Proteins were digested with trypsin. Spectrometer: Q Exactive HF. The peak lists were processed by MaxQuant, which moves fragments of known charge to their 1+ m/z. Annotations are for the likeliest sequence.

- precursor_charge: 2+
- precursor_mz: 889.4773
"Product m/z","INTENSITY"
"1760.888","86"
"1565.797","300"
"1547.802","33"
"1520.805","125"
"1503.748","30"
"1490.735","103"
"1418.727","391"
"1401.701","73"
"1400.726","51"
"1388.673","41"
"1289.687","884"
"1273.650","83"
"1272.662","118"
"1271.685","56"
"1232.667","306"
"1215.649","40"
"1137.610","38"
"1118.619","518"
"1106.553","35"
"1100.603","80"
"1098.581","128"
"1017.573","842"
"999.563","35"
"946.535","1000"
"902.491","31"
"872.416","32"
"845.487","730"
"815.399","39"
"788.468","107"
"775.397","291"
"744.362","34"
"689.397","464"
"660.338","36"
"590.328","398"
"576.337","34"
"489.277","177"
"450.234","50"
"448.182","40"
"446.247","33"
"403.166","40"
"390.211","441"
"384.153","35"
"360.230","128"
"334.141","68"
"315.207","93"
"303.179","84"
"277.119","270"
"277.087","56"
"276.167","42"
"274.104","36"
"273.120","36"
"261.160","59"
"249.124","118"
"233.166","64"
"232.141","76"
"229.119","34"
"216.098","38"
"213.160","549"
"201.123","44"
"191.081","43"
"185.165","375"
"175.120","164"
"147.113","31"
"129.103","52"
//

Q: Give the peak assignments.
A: 175.120 = y1 +R; 232.141 = y2 +G; 303.179 = y3 +A; 390.211 = y4 +S; 590.328 = y6 +TV; 689.397 = y7 +V; 788.468 = y8 +V; 845.487 = y9 +G; 946.535 = y10 +T; 1017.573 = y11 +A; 1118.619 = y12 +T; 1232.667 = y13 +N; 1418.727 = y15 +EG; 1565.797 = y16 +F; 213.160 = b2 +VL; 360.230 = b3 +F; 489.277 = b4 +E; 660.338 = b6 +GN; 1289.687 = b13; 999.563 = y11-H2O; 1100.603 = y12-H2O; 1400.726 = y15-H2O; 1401.701 = y15-NH3; 744.362 = b7-NH3; 815.399 = b8-NH3; 1272.662 = b13-NH3; 185.165 = a2; 201.123 = internal-VT; 216.098 = internal-NT; 233.166 = internal-LF-CO; 249.124 = internal-FE-CO; 261.160 = internal-LF; 273.120 = internal-GNT; 277.119 = internal-FE; 334.141 = internal-FEG; 448.182 = internal-FEGN

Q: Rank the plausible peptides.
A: VLFEGNTATGVVTVSAGR (99%)

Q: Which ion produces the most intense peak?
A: m/z 946.535 = y10; the last 10 residues (TGVVTVSAGR), charge 1+.

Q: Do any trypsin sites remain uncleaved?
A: Missed sites: 0.